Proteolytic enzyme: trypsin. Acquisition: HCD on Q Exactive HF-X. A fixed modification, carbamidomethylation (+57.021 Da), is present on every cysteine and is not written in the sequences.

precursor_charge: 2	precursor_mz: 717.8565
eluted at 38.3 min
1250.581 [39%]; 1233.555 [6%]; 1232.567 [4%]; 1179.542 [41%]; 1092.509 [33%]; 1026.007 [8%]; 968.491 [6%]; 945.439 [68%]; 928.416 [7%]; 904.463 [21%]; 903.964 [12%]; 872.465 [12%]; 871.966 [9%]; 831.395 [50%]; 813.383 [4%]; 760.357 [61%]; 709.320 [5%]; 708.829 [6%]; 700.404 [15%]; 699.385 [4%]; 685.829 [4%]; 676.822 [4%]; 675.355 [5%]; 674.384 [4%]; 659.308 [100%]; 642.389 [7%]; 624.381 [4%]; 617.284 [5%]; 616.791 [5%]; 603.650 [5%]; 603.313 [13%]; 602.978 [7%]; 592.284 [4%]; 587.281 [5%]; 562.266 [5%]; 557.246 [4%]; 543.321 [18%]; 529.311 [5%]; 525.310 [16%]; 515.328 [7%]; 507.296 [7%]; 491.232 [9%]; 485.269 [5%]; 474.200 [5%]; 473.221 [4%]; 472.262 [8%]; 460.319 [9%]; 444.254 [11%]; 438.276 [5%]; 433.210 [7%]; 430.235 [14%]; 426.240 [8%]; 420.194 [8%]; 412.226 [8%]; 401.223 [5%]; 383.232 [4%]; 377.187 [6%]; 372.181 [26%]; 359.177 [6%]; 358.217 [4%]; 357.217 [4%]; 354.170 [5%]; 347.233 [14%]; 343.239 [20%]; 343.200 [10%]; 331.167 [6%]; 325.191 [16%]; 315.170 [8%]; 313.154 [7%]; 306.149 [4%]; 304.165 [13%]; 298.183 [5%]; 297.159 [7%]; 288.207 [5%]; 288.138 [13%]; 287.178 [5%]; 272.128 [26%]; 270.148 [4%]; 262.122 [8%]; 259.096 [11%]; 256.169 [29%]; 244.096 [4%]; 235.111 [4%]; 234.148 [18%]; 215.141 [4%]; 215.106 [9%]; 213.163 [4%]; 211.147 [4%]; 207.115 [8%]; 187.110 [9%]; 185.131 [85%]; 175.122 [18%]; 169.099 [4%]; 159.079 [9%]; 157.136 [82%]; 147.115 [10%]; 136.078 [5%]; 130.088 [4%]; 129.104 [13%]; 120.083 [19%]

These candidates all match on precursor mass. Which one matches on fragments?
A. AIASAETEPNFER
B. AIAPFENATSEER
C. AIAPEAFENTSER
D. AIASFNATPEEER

The answer is D. Matches (b and y ions) = 8 for A, 7 for B, 6 for C and 15 for D.

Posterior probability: 99%
Peak labels: 175.12 (y1), 304.17 (y2), 433.21 (y3), 659.31 (y5), 760.36 (y6), 831.40 (y7), 945.44 (y8), 473.22 (y8++), 1092.51 (y9), 1179.54 (y10), 1250.58 (y11), 185.13 (b2), 256.17 (b3), 343.20 (b4), 675.36 (b7), 813.38 (y7-H2O), 928.42 (y8-NH3), 1232.57 (y11-H2O), 1233.56 (y11-NH3), 616.79 (y11-H2O++), 617.28 (y11-NH3++), 325.19 (b4-H2O), 472.26 (b5-H2O), 157.14 (a2), 159.08 (int. AS), 207.12 (int. SF-CO), 235.11 (int. SF), 259.10 (int. EE), 262.12 (int. FN), 270.15 (int. ATP), 288.14 (int. ASF-H2O), 306.15 (int. ASF), 420.19 (int. ASFN), 120.08 (imm. F)